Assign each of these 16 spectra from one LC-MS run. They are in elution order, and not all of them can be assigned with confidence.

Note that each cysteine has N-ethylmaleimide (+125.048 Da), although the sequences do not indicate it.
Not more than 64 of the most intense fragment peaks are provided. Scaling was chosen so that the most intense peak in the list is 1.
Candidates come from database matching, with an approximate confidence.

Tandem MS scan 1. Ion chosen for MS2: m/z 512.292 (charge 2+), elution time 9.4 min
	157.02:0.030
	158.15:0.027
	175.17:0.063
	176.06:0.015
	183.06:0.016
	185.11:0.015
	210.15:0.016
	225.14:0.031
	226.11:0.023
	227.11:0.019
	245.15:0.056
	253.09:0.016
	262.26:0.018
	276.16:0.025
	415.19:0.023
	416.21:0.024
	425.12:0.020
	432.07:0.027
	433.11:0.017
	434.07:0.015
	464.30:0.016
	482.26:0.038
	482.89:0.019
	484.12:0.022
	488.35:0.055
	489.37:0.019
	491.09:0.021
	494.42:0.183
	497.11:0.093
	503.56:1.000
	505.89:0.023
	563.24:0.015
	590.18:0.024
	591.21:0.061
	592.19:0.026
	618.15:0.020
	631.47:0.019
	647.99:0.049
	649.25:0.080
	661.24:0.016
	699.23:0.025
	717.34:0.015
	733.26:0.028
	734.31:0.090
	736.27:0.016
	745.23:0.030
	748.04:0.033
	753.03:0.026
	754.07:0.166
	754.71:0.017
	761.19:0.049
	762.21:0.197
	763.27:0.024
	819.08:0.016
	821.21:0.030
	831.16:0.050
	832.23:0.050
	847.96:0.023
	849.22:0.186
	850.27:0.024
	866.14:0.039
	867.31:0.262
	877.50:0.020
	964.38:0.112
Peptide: RLYSAGISR picked at isotope +1 0.99
Calculated mass: 1021.5669 Da
Interpreted peaks: 157.02 [y1-H2O], 175.17 [y1], 416.21 [b3-NH3], 432.07 [y4], 590.18 [y6], 591.21 [b5], 592.19 [b5 13C], 733.26 [a7], 761.19 [b7], 831.16 [b8-NH3], 849.22 [y8-NH3], 850.27 [y8-NH3 13C]

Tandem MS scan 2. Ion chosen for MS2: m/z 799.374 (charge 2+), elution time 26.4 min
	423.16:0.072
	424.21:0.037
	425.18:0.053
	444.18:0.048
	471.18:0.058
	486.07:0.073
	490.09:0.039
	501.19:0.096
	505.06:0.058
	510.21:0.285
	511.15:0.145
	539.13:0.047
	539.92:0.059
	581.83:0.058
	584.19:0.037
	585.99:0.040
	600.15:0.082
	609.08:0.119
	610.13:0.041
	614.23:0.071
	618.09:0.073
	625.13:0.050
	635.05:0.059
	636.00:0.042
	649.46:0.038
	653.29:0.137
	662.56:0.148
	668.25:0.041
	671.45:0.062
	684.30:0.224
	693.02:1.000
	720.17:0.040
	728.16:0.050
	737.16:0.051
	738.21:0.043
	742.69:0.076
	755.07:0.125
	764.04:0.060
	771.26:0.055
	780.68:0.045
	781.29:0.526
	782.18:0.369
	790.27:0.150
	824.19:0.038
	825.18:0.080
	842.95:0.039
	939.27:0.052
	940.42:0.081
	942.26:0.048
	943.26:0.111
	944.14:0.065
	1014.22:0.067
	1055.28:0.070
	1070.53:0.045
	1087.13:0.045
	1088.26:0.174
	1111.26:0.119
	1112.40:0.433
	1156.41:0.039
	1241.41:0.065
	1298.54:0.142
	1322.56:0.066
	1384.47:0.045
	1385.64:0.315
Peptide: IVSGEGDDSQ(+0.98)VSFEK 0.85; else IVSGEGDDSQVSFEK picked at isotope +1 0.05
The extra dalton could be deamidation or an isotope peak.
Calculated mass: 1596.7155 Da
Interpreted peaks (best match): 423.16 [y3], 486.07 [b5], 510.21 [y4], 609.08 [y5], 610.13 [y5 13C], 684.30 [y13-H2O^2+], 693.02 [y13^2+], 755.07 [b8-H2O], 790.27 [p-H2O^2+], 825.18 [y7], 940.42 [y8], 1055.28 [y9], 1070.53 [b11-H2O], 1088.26 [b11], 1112.40 [y10], 1241.41 [y11], 1298.54 [y12], 1322.56 [b13], 1385.64 [y13]

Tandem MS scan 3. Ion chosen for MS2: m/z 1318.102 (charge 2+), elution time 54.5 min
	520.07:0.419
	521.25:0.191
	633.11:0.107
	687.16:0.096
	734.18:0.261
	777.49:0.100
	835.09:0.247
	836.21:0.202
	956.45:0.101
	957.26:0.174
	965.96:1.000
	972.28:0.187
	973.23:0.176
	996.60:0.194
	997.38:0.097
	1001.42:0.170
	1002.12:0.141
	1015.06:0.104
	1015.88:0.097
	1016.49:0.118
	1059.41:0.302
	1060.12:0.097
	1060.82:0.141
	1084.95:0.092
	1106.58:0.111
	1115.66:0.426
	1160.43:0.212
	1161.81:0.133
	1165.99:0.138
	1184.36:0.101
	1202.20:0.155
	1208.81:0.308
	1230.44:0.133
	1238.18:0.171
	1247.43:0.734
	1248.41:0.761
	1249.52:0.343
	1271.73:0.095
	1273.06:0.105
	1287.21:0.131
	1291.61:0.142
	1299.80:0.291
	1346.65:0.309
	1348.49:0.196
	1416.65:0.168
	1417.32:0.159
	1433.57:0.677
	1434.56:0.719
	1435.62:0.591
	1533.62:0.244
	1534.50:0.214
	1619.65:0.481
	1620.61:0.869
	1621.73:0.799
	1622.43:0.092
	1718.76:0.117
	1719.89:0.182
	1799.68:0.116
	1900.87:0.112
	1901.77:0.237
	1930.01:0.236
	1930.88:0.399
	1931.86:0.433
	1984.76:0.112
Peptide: MSGECAPN(+0.98)VSVSVSTSHTTISGGGSR picked at isotope +1 0.90
Calculated mass: 2633.1697 Da
Interpreted peaks: 520.07 [y6], 521.25 [y6 13C], 633.11 [b5 or y7], 734.18 [y8], 965.96 [y20^2+], 972.28 [y10], 1001.42 [y21^2+ or b19^2+], 1059.41 [y11], 1106.58 [y22-H2O^2+], 1115.66 [y22^2+], 1160.43 [y12], 1184.36 [b11-NH3], 1208.81 [y24^2+], 1230.44 [y13-NH3 or b25^2+], 1247.43 [y13], 1346.65 [y14], 1433.57 [y15], 1434.56 [y15 13C], 1619.65 [y17], 1718.76 [y18], 1799.68 [b17], 1930.88 [y20], 1931.86 [y20 13C], 1984.76 [b19-NH3 or y21-NH3]

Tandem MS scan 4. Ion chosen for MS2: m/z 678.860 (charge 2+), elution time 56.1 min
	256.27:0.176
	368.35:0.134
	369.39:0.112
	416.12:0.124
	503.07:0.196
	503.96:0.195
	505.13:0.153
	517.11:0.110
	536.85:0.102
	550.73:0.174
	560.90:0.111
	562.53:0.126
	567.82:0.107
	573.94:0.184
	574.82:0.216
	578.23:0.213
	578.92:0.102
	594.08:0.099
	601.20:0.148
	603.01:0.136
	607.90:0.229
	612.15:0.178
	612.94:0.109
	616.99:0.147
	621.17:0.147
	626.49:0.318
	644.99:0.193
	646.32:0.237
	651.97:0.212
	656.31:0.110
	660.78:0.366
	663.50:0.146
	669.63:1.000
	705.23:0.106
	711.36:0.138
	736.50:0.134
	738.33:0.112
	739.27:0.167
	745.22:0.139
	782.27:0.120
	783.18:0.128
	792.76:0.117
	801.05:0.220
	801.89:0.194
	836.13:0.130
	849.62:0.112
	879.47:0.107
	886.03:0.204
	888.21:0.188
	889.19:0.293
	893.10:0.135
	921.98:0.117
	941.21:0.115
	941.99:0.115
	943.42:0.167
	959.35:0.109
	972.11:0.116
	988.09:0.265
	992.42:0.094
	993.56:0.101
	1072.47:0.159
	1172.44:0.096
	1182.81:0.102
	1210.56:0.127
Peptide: IAAIVSGVANGCR picked at isotope +1 0.98
Calculated mass: 1354.7027 Da
Interpreted peaks: 550.73 [y10^2+], 573.94 [y4], 594.08 [b7-H2O], 612.15 [b7], 644.99 [y5], 669.63 [p-H2O^2+], 711.36 [b8], 782.27 [b9], 801.05 [y7], 888.21 [y8]

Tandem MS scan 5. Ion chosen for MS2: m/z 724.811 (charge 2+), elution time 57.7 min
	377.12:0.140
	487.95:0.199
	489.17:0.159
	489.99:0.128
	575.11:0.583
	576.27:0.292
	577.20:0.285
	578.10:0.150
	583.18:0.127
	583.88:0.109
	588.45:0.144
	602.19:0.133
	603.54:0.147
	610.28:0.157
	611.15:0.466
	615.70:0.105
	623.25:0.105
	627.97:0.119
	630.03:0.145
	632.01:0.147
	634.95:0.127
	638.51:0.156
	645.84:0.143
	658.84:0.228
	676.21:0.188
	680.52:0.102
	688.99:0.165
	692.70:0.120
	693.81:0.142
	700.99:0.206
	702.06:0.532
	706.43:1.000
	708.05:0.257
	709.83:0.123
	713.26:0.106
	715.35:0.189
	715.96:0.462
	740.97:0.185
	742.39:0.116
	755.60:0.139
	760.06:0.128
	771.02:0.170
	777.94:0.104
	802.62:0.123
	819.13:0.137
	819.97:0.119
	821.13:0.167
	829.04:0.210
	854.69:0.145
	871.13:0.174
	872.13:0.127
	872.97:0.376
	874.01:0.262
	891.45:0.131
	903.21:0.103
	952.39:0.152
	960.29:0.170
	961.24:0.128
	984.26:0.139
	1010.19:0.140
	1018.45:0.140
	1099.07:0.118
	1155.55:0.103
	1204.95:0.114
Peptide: SFDDYIMSPDEK picked at isotope +2 0.50
Interpreted peaks: 487.95 [y4], 575.11 [y5], 576.27 [y5 13C], 627.97 [b5], 706.43 [y6], 740.97 [b6], 819.13 [y7]

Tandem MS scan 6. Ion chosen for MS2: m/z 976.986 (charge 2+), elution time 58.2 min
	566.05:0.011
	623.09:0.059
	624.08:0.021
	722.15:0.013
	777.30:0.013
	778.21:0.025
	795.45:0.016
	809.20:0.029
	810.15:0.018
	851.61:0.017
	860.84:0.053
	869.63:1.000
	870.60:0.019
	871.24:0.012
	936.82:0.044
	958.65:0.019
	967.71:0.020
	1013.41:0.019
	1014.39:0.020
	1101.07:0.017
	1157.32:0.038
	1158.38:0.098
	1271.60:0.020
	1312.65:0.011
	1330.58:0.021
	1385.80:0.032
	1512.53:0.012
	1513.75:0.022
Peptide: LTPQGANIGSGFSVGGGNYR picked at isotope +1 0.90
Calculated mass: 1950.9548 Da
Interpreted peaks: 566.05 [y5], 623.09 [y6], 624.08 [y6 13C], 722.15 [y7], 777.30 [b8-H2O], 778.21 [b8-NH3], 809.20 [y8], 810.15 [y8 13C], 869.63 [y18^2+], 1157.32 [y12]

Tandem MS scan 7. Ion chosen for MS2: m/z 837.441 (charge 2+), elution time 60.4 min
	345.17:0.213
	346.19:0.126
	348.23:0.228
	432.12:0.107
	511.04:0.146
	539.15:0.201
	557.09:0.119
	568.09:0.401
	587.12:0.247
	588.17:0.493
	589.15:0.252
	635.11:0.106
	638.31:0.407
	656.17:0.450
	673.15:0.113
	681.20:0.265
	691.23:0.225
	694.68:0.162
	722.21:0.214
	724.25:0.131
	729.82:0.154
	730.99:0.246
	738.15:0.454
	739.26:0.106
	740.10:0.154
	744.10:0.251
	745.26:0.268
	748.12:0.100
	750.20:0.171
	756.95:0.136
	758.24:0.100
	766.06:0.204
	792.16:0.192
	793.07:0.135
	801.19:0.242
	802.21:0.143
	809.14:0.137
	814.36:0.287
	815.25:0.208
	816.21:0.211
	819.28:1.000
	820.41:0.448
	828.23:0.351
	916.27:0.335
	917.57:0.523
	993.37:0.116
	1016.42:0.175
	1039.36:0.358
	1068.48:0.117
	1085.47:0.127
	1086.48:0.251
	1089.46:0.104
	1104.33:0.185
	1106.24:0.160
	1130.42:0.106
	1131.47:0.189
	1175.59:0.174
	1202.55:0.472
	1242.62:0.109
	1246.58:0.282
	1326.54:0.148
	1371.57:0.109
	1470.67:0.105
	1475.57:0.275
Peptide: LVNTDDVTAGVGVEVGK picked at isotope +1 0.65; else LVN(+0.98)TDDVTAGVGVEVGK 0.10
The extra dalton could be deamidation or an isotope peak.
Interpreted peaks (best match): 432.12 [y4], 588.17 [y6], 589.15 [y6 13C], 730.99 [y15^2+], 740.10 [b7-NH3], 744.10 [y8], 756.95 [b7], 828.23 [p-H2O^2+], 916.27 [y10], 1085.47 [b11], 1130.42 [y12]

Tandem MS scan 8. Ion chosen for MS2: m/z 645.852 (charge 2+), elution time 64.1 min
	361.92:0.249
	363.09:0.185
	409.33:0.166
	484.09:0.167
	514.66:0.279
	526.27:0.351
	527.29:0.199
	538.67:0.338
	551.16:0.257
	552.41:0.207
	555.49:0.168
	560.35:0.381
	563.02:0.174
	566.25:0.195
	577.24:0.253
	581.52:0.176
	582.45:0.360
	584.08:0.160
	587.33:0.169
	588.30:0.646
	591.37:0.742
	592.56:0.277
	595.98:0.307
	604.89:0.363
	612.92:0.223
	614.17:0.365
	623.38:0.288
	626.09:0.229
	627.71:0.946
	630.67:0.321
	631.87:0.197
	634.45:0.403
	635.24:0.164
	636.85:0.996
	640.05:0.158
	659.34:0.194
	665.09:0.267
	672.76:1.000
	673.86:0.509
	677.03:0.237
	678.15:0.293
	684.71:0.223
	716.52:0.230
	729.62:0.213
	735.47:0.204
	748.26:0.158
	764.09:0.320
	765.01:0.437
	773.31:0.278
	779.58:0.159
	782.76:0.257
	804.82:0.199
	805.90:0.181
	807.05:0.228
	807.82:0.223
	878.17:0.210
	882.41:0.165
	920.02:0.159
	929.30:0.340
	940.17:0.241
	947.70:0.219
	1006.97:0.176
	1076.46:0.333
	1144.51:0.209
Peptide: unidentified

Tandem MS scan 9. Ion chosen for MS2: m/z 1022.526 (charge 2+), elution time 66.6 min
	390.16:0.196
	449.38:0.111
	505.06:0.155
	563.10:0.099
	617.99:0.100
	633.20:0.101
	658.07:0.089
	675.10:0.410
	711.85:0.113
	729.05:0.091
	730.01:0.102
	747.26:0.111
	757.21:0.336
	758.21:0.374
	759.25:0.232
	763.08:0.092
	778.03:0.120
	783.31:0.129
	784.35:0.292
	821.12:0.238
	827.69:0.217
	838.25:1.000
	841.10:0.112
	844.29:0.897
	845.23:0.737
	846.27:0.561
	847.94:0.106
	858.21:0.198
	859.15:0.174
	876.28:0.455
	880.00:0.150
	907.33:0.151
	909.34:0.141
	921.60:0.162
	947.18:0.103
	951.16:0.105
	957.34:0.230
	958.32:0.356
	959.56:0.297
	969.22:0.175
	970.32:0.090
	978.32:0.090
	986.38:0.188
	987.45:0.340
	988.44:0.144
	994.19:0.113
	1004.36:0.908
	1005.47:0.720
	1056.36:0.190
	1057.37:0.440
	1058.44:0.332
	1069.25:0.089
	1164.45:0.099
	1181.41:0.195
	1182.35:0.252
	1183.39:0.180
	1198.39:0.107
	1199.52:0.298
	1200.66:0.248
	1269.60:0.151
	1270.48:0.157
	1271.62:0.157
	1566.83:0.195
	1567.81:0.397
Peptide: NSSTSPAQN(+0.98)VVISPVIDDAK picked at isotope +1 0.70; else NSSTSPAQ(+0.98)NVVISPVIDDAK picked at isotope +1 0.05
Interpreted peaks (best match): 390.16 [b4], 757.21 [y7], 844.29 [y8], 921.60 [y18^2+], 957.34 [y9], 969.22 [b10-H2O], 987.45 [b10], 988.44 [b10 13C], 1056.36 [y10], 1069.25 [b11-NH3], 1181.41 [b12-H2O], 1182.35 [b12-NH3], 1183.39 [b12-NH3 13C], 1199.52 [b12], 1200.66 [b12 13C], 1269.60 [b13-NH3], 1270.48 [y12], 1271.62 [y12 13C], 1566.83 [y15]

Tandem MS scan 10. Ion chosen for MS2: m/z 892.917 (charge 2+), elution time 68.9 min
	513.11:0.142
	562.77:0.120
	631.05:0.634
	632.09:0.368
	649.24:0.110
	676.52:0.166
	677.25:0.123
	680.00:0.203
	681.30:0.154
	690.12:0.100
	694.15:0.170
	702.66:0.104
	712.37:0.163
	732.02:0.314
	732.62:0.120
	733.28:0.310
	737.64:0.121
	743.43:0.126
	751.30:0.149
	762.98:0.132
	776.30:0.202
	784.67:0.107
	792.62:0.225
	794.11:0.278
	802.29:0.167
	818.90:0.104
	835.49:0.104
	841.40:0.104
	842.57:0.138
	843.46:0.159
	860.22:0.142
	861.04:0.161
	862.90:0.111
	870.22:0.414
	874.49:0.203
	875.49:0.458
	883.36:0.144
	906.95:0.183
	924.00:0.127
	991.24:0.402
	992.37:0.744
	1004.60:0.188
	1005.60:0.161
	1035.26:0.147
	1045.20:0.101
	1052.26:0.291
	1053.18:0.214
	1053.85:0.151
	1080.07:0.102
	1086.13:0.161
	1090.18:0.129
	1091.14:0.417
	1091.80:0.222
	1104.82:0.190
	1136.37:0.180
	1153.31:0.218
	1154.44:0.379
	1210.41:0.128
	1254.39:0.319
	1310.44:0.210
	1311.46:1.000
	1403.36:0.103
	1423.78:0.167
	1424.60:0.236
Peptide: TMGALGYVMQTPEEEK picked at isotope +1 0.99
Calculated mass: 1782.8168 Da
Interpreted peaks: 513.11 [b6-H2O], 631.05 [y5], 694.15 [b7], 712.37 [y12^2+], 732.02 [y6], 776.30 [y14^2+], 860.22 [y7], 883.36 [p-H2O^2+], 991.24 [y8], 1035.26 [b10-NH3], 1052.26 [b10], 1053.18 [b10 13C], 1090.18 [y9], 1136.37 [b11-NH3], 1153.31 [b11], 1310.44 [y11]

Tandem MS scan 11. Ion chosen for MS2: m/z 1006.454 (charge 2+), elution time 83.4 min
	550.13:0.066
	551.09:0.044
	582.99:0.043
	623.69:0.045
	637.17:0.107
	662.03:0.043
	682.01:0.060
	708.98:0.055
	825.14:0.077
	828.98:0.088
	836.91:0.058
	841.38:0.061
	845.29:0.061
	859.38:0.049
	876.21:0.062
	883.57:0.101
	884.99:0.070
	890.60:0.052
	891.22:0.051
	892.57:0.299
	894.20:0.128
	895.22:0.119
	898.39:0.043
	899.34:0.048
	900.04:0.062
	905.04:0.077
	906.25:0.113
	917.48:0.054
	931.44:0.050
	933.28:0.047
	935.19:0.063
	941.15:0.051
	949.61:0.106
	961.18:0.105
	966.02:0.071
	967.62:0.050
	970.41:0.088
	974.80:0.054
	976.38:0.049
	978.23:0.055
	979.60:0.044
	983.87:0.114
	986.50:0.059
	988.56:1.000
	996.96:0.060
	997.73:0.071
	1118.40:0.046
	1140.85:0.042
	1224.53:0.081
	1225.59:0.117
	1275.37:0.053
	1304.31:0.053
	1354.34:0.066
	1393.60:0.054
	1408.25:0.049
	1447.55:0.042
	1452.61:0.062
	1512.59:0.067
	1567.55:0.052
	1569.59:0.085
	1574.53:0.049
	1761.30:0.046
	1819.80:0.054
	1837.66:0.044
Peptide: INSGAGGTESQDWASMLMR picked at isotope +1 0.75; else INSGAGGTESQ(+0.98)DWASMLMR 0.05
The extra dalton could be deamidation or an isotope peak.
Interpreted peaks (best match): 550.13 [y4], 637.17 [y5], 876.21 [y7-H2O], 883.57 [y17-H2O^2+], 892.57 [y17^2+], 894.20 [y7], 949.61 [y18^2+], 996.96 [p-H2O^2+], 1224.53 [y10], 1574.53 [b16-H2O]

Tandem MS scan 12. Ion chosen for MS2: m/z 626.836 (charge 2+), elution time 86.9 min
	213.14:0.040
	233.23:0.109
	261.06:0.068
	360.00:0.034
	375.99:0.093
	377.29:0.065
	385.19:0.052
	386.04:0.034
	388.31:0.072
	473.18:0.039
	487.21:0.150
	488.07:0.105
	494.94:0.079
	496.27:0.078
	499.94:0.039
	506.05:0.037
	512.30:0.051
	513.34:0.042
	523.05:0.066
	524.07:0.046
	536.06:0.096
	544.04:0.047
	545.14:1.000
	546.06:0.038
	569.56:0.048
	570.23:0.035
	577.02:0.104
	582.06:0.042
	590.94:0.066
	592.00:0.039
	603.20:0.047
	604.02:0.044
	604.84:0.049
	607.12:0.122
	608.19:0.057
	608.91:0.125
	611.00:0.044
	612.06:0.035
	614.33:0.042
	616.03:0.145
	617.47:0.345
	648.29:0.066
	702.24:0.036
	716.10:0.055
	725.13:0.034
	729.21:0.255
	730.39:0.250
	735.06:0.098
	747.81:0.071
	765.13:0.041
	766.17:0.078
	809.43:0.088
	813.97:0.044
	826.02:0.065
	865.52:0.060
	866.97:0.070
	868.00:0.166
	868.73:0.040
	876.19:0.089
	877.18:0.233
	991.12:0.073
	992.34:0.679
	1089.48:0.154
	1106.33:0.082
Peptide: YPDFLEVQLK picked at isotope +1 0.99
Calculated mass: 1250.6547 Da
Interpreted peaks: 261.06 [b2], 375.99 [b3], 487.21 [y4], 494.94 [a4], 523.05 [b4], 545.14 [y9^2+], 616.03 [y5], 617.47 [p-H2O^2+], 729.21 [y6], 765.13 [b6], 876.19 [y7], 992.34 [b8]

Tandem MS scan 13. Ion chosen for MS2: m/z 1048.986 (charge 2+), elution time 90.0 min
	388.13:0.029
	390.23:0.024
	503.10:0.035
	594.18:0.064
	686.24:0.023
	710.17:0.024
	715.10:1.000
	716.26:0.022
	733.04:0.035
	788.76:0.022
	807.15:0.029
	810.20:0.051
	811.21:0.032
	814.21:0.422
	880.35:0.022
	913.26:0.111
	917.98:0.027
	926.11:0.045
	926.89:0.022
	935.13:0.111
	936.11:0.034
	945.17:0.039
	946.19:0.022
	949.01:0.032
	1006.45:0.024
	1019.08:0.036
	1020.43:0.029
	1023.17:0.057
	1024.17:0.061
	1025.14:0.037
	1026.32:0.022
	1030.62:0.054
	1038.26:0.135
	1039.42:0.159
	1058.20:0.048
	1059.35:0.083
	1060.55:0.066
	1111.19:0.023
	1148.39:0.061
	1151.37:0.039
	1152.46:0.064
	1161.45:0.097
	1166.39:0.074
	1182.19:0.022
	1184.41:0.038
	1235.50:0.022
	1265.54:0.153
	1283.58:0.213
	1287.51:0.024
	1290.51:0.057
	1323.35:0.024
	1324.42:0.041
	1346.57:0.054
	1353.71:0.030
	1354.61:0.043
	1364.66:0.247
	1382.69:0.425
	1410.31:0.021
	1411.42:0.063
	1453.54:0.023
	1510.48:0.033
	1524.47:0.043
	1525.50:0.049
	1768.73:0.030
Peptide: NITGWNSGDIPMTDGFGTGR picked at isotope +1 0.50; else NITGWN(+0.98)SGDIPMTDGFGTGR 0.05
The extra dalton could be deamidation or an isotope peak.
Interpreted peaks (best match): 390.23 [y4], 594.18 [y6], 686.24 [b6], 810.20 [y8], 811.21 [y8 13C], 935.13 [y18^2+], 945.17 [b9], 946.19 [b9 13C], 1020.43 [y10-H2O], 1038.26 [y10], 1039.42 [p-H2O^2+], 1058.20 [b10], 1151.37 [y11], 1323.35 [y13], 1524.47 [y15], 1525.50 [y15 13C]

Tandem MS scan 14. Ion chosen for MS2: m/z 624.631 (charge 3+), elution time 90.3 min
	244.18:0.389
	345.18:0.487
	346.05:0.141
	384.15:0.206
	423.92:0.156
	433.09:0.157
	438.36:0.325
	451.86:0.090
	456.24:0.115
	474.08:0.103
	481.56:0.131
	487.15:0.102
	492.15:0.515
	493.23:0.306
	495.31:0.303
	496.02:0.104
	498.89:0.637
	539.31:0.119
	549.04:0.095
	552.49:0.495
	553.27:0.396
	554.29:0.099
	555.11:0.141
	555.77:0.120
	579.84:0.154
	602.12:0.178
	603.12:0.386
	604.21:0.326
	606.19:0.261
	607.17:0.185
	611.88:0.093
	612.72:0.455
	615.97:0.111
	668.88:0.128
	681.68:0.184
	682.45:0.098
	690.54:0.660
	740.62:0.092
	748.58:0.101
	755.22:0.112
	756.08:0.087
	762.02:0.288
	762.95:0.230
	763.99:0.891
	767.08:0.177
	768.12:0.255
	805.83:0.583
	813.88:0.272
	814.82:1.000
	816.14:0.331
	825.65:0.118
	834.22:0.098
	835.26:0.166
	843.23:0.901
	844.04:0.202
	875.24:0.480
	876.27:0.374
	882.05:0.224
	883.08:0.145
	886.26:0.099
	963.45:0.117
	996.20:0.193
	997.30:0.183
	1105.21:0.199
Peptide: DAGYHFAINDFQFTPK picked at isotope +1 0.99
Calculated mass: 1869.8686 Da
Interpreted peaks: 244.18 [y2], 345.18 [y3], 384.15 [y6^2+], 438.36 [b8^2+], 492.15 [y4], 495.31 [b9^2+], 498.89 [y8^2+], 552.49 [b10^2+], 555.11 [y9^2+], 690.54 [b12^2+], 763.99 [b13^2+], 814.82 [y13^2+ or b14^2+], 843.23 [y14^2+], 875.24 [b8]

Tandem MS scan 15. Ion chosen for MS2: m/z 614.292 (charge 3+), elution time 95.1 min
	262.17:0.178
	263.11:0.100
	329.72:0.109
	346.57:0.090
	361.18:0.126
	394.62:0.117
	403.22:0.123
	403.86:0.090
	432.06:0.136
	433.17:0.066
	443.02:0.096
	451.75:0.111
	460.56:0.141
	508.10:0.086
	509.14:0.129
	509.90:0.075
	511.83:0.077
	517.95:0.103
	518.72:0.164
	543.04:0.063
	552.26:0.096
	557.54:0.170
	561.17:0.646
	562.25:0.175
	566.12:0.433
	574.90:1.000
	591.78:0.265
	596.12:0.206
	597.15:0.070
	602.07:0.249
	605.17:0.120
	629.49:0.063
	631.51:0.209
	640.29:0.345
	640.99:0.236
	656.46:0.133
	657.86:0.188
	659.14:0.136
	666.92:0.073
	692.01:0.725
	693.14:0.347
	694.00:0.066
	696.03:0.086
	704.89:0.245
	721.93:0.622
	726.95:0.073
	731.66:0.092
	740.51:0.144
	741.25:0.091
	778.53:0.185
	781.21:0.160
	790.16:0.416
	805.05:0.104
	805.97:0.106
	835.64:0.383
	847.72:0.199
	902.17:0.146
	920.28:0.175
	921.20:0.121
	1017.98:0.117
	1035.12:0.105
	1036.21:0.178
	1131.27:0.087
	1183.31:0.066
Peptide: ERFPQFDDLMEAVDK picked at isotope +1 0.95
Calculated mass: 1838.8509 Da
Interpreted peaks: 262.17 [y2], 329.72 [b5^2+], 346.57 [y6^2+], 361.18 [y3], 403.22 [y7^2+ or b6^2+], 432.06 [y4], 451.75 [b7-H2O^2+ or y8-H2O^2+], 460.56 [y8^2+ or b7^2+], 509.14 [b8-H2O^2+ or y9-H2O^2+], 517.95 [y9^2+ or b8^2+], 543.04 [y5-H2O], 561.17 [y5], 562.25 [y5 13C], 566.12 [b9-H2O^2+ or b9-NH3^2+], 574.90 [b9^2+], 591.78 [y10^2+], 640.29 [b10^2+], 692.01 [y6], 693.14 [y6 13C], 704.89 [b11^2+], 740.51 [b12^2+], 790.16 [b13^2+], 920.28 [y8 or b7]

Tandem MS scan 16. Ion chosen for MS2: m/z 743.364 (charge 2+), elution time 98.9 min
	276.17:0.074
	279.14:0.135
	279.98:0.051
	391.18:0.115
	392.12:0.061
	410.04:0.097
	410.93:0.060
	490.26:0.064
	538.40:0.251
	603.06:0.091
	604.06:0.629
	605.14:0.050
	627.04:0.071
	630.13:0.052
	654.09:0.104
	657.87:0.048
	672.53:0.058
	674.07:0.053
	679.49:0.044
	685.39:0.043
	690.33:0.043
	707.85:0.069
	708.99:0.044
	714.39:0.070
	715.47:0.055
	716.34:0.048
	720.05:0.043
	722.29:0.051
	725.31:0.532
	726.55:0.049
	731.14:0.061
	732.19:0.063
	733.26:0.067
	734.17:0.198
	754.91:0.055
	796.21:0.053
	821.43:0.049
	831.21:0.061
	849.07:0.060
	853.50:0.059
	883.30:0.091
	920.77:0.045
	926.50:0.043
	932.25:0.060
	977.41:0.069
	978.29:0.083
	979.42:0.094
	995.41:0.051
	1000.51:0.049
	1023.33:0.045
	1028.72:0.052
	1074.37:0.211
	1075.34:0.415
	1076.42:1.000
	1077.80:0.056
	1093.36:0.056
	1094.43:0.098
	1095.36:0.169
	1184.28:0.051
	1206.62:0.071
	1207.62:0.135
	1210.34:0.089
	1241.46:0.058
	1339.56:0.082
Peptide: YDMPFVQ(+0.98)LVDEK picked at isotope +1 0.85
Calculated mass: 1483.6905 Da
Interpreted peaks: 276.17 [y2], 279.14 [b2], 391.18 [y3], 410.04 [b3], 490.26 [y4], 538.40 [y9^2+], 603.06 [y5], 604.06 [y10^2+], 654.09 [b5], 714.39 [y6-H2O], 725.31 [a6], 732.19 [y6], 831.21 [y7], 977.41 [b8-H2O], 978.29 [y8 or b8-NH3], 995.41 [b8], 1075.34 [y9], 1076.42 [b9-H2O], 1094.43 [b9], 1206.62 [y10]

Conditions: The proteins had been digested by trypsin. Fragmentation: CID; instrument: Orbitrap Fusion Lumos. Fragments were measured at unit resolution, so match them within 0.5 m/z.